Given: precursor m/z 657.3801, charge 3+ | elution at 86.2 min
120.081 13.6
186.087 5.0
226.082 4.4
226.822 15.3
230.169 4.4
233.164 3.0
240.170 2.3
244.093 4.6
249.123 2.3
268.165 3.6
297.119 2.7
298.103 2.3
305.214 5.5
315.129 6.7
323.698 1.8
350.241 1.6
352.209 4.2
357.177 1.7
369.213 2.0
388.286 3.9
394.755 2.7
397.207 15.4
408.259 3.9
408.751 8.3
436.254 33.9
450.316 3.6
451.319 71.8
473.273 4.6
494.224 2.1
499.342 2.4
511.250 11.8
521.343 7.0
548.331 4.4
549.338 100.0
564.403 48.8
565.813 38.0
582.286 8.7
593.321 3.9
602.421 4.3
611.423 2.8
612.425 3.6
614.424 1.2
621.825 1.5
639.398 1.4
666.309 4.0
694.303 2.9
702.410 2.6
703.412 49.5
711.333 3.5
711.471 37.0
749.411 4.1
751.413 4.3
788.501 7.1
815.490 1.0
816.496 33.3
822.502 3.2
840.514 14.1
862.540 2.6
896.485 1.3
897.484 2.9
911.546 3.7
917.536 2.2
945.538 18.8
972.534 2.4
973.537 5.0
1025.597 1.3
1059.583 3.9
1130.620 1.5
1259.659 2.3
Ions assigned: 451.319 (y1), 564.403 (y2), 711.471 (y3), 840.514 (y4), 911.546 (y5), 1025.597 (y6), 436.254 (b1), 549.338 (b2), 703.412 (b4), 816.496 (b5), 945.538 (b6), 1059.583 (b7), 1130.620 (b8), 1259.659 (b9), 822.502 (y4-H2O), 408.259 (a1), 521.343 (a2), 788.501 (a5), 186.087 (internal NA), 226.082 (internal EN-H2O), 244.093 (internal EN), 268.165 (internal IPG), 297.119 (internal ENA-H2O), 315.129 (internal ENA), 357.177 (internal LEN), 397.207 (internal PGLE), 511.250 (internal PGLEN), 582.286 (internal PGLENA), 120.081 (Imm-F), 305.214 (intact tag)
Best candidate: [TMTpro]-MIPGLENAEFLK[TMTpro]
Est. probability: 99%
PTMs: a TMTpro tag on the N-terminus and a TMTpro tag on K12
Chemical formula: C78[13C]14H150N16[15N]4O24S
Theoretical neutral mass: 1969.1204 Da
Backbone bonds with an ion: 10 of 11
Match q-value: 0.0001
Protein match: Methylenetetrahydrofolate--tRNA-(uracil-5-)-methyltransferase TrmFO (trmFO, Q6MHW5)
Protein positions: 301-312
Species: Bdellovibrio bacteriovorus
Observed mass: 1969.118 Da
Order not fixed by the main ion series: P3-G4

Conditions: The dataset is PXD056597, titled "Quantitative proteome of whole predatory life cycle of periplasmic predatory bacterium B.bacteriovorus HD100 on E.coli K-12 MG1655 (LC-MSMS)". organism=Bdellovibrio bacteriovorus HD100. Digestion enzyme: trypsin. The data come from Orbitrap Fusion Lumos.